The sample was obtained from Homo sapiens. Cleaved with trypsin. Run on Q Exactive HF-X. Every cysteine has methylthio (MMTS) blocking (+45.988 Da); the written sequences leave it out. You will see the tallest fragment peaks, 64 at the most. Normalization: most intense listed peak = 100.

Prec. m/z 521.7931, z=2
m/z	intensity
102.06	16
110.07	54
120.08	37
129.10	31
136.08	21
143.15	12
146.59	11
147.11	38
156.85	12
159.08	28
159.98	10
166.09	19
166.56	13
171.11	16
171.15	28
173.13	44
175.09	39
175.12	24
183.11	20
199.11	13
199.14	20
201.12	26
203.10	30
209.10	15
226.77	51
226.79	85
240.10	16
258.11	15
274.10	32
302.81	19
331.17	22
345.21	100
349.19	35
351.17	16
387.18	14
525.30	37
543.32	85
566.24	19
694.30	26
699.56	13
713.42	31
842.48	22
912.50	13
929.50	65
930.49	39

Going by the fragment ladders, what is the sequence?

Precursor m/z 521.7931 at 2+ works out to 1041.572 Da neutral mass.

y ladder as read from the C-terminus, with water plus a proton (19.018) as the base:
y1 147.11: +128.09 = K
y3 345.21: +198.10 = maybe P + T; order not shown
y5 543.32: +198.11 = maybe P + T; order not shown
y7 713.42: +170.10 = maybe A + V, or G + L/I; order not shown
y8 842.48: +129.06 = E
y9 929.50: +87.02 = S
What is left from the last y ion to MH+: 113.08 = L/I

Here is the b series, read from the N-terminus and starting from a proton (1.007):
b2 201.12: +200.11 = maybe L/I + S, or T + V; order not shown
b? 387.18: +186.06 = maybe W, or A + D, or E + G; order not shown

Given the precursor mass, the b ion at 387.18 and the y ion at 713.42 break bonds that are 57.01 apart: G
Given the precursor mass, the b ion at 387.18 and the y ion at 543.32 break bonds that are 113.09 apart: L/I

What the steps support is LSEGL<198.11><198.10>K; they leave the rest open. Any L could be I.

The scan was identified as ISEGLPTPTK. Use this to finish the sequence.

198.11 Da is PT, whose residues add up to 198.100.
198.10 Da is PT, whose residues add up to 198.100.
Peptide mass: 1041.571 Da (calculated).

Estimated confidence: confident
Fragment matches:
imm E	102.06
y1-H2O	129.10
y1	147.11
a2	173.13
b2-H2O	183.11
b2	201.12
int SEG	274.10
y3	345.21
b4	387.18
y5-H2O	525.30
y5	543.32
y7	713.42
y8	842.48
y9	929.50